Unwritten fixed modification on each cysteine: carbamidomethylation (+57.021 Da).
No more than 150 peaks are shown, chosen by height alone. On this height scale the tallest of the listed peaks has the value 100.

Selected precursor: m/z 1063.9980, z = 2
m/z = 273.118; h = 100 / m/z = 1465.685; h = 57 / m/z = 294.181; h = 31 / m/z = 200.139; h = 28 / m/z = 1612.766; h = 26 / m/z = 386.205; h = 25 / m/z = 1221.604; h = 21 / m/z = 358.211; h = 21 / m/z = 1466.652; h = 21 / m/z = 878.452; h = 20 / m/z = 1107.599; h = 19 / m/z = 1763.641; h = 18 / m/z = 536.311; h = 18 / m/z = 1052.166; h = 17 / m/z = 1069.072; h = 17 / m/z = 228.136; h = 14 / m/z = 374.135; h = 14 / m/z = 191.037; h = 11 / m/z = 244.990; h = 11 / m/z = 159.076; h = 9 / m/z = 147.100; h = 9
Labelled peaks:
* 159.076 = b2
* 200.139 = internal NI-CO
* 228.136 = internal NI
* 273.118 = b3
* 294.181 = y2
* 358.211 = a4
* 386.205 = b4
* 536.311 = y4
* 878.452 = y7
* 1221.604 = y10
* 1465.685 = y12
* 1612.766 = y13
Leading candidate: SANIEFDENQTNLDEIFK (high, 90%); or SANIEFNENETNLDEIFK (very low, 5%)
More than one sequence is compatible with the scan.
PTMs: none; Error: +0.5 ppm; Matched intensity: 73%; Bonds covered: 9 of 17; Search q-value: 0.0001

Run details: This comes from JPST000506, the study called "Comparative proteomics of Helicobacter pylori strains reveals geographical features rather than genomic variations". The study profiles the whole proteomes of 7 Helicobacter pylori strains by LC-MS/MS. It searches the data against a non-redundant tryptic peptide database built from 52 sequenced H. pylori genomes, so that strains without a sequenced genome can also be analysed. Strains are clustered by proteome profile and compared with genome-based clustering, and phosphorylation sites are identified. Bacterial cell lysates digested with trypsin, with phosphopeptide analysis; LC-MS/MS on Q Exactive and TripleTOF 5600 instruments. Experimental condition: organism: Helicobacter pylori. Proteolysis: trypsin.